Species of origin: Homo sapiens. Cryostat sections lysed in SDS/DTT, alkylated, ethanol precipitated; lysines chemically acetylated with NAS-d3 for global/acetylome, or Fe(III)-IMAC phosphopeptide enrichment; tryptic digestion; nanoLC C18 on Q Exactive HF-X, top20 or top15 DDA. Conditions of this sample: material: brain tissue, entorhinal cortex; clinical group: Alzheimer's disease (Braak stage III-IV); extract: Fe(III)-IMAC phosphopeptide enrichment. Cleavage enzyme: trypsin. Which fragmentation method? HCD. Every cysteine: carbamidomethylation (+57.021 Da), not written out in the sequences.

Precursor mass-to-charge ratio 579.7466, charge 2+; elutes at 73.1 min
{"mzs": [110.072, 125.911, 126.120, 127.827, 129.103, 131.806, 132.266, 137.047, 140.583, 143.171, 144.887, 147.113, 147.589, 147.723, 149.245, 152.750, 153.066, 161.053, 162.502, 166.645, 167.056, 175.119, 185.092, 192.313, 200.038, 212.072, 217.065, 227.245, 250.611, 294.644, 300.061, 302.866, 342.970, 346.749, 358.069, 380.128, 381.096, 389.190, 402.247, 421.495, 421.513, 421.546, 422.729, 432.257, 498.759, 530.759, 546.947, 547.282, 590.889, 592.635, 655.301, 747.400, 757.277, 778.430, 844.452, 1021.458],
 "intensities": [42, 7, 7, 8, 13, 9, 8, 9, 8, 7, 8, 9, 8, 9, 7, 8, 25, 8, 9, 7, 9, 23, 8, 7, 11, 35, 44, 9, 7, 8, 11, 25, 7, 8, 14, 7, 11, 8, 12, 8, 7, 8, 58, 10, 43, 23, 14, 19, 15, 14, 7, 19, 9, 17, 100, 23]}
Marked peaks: {"175.119": "y1 +R", "432.257": "y4 +LSG", "547.282": "y5 +D", "747.400": "y7 +SL", "844.452": "y8 +P", "422.729": "y8^2+", "217.065": "b2-H3PO4", "530.759": "precursor-H3PO4^2+"}
Peptide: S(ph)M(ox)PSLDLSGR (99%)
Chemical formula: C43H76N13O20PS
Share of listed intensity explained: 34%
Bond coverage: 5 of 9
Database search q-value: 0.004
From protein: Isoform 12 of Sorbin and SH3 domain-containing protein 1 (SORBS1, Q9BX66-12)
Residues: 697-706
Species: Homo sapiens
Order not shown by the fragments: S1-M2, S4-L5, L7-G9